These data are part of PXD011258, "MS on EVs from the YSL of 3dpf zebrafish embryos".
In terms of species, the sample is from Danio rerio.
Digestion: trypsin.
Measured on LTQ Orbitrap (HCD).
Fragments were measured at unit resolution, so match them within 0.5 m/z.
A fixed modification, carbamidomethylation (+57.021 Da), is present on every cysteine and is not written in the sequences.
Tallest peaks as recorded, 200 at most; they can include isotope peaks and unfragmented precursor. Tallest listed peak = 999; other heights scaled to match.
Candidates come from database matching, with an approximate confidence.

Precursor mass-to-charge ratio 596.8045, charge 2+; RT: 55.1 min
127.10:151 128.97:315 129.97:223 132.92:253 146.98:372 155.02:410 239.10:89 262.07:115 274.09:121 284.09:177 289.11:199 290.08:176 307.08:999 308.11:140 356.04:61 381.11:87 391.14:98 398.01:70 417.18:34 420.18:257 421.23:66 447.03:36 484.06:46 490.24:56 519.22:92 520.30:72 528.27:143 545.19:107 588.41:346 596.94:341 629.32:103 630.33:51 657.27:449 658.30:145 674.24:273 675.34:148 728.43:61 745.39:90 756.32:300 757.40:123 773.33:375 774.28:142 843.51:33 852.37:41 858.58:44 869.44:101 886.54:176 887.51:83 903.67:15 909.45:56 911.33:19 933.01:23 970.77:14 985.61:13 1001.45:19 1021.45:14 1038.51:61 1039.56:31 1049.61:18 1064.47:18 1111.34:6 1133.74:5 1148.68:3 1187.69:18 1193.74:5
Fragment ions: 146.98 -> y1 +K | 307.08 -> y2 +C | 420.18 -> y3 +L | 519.22 -> y4 +V | 909.45 -> y7 +NFE | 1038.51 -> y8 +E | 155.02 -> b1 +(+26)-K | 284.09 -> b2 +E | 545.19 -> b4 +NF | 674.24 -> b5 +E | 773.33 -> b6 +V | 886.54 -> b7 +L | 128.97 -> y1-18 | 289.11 -> y2-18 | 1021.45 -> y8-17 | 381.11 -> b3-17 | 528.27 -> b4-17 | 657.27 -> b5-17 | 756.32 -> b6-17 | 869.44 -> b7-17 | 127.10 -> a1 | 421.23 -> y3+i | 658.30 -> b5-17+i | 675.34 -> b5+i | 757.40 -> b6-17+i | 774.28 -> b6+i | 887.51 -> b7+i | 1039.56 -> y8+i
Call: (+26)-KENFEVLCK
Conf.: 0.90
Other possibilities: none
Mods: an acetaldehyde adduct on the N-terminus; Error: -1.1 ppm; Matched intensity: 67%; From protein: Serotransferrin (TF, Q29443); Residues: 582-590; Organism: Bos taurus